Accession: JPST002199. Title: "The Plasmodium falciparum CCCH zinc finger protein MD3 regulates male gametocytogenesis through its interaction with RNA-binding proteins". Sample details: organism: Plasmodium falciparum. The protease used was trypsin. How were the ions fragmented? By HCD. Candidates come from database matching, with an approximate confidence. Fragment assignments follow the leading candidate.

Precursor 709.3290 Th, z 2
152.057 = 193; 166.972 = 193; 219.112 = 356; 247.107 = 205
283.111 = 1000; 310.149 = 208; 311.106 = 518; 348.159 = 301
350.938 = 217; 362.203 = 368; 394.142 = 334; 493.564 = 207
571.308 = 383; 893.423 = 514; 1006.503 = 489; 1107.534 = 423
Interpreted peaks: 362.203 = y3 | 893.423 = y8 | 1006.503 = y9 | 311.106 = b2 | 247.107 = b2-CH4SO | 394.142 = b3-H2O | 283.111 = a2
Interpretation: M[Oxidation]YTIDTSDLTNK
Chance of being right: 90%
PTMs: oxidation on M1
Chemical formula: C59H96N14O24S
Cleavages seen: 4 of 11
Order taken from the database: M1-Y2, D5-L9, T10-K12